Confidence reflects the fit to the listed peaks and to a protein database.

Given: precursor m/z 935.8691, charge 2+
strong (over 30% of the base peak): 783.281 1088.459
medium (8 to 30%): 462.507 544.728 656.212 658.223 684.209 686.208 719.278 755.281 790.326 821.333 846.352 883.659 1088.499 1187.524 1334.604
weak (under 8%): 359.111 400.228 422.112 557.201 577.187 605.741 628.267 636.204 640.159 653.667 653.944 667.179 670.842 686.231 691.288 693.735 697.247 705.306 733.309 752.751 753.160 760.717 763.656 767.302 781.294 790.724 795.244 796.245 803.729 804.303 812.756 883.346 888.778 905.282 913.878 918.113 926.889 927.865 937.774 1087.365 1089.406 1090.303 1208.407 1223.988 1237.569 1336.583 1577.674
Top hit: DNC(+57.02)M(+15.99)FVPNSGQEDADR
Conf.: 0.90
Modifications: carbamidomethylation on C3 and oxidation on M4
Chemical formula: C73H111N23O31S2
Calculated monoisotopic mass: 1869.7258 Da
Bonds covered: 6 of 15
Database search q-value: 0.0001
Peak labels: [(1088.459, "y10"), (783.281, "b6"), (821.333, "y14^2"), (656.212, "a5"), (719.278, "b6-CH4SO"), (755.281, "a6"), (684.209, "b5"), (790.326, "y7"), (1187.524, "y11"), (1334.604, "y12"), (544.728, "y10^2"), (667.179, "b5-NH3"), (733.309, "y6"), (422.112, "int(NC(+57.02)M(+15.99))")]

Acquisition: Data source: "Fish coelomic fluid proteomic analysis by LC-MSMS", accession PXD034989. The digestion used trypsin. Instrument = timsTOF Pro.